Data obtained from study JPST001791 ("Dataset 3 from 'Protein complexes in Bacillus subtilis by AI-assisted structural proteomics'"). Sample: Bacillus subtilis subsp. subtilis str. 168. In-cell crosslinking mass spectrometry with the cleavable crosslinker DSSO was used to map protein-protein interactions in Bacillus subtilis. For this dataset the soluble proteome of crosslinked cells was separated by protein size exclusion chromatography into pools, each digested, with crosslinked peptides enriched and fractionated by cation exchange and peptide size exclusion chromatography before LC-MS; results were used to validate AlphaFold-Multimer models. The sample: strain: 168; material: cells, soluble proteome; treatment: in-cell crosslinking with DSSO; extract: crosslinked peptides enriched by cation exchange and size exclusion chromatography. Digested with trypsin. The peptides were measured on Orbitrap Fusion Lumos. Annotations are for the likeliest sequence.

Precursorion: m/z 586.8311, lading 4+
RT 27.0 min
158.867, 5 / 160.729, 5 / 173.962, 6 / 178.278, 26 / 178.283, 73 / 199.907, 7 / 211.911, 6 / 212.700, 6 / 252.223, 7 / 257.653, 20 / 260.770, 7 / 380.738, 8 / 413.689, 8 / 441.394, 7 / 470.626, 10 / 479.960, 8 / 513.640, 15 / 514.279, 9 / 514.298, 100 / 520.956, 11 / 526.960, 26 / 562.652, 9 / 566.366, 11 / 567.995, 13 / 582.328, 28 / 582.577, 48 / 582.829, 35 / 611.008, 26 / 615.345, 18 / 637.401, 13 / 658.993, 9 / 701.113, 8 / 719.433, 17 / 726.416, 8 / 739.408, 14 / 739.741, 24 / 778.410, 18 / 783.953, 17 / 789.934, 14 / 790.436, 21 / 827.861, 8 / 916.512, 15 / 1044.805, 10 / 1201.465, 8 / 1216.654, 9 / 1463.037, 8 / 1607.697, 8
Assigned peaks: 514.298 is y5 | 257.653 is y5^2 | 615.345 is y6 | 778.410 is y7 | 1216.654 is y11 | 789.934 is y14^2 | 526.960 is y14^3 | 739.408 is y20^3 | 566.366 is b5 | 637.401 is b6 | 719.433 is b13^2 | 479.960 is b13^3 | 783.953 is b14^2 | 611.008 is b16^3 | 582.328 is prec-H2O^4 | 582.577 is prec-NH3^4 | 582.829 is prec-NH3^4 iso1 | 739.741 is y20^3 iso1 | 790.436 is y14^2 iso1
Candidates:
* KPVIQAEPHKPIVEYTPGNVK, high
PTMs: none
Molecular formula: C108H174N28O30
Monoisotopic mass: 2343.2951 Da
Matched intensity: 59%
Cleavages seen: 9 of 20
Measured neutral mass: 2343.295 Da
Order not fixed by the main ion series: P2-Q5, P8-K10, P11-V13, P17-K21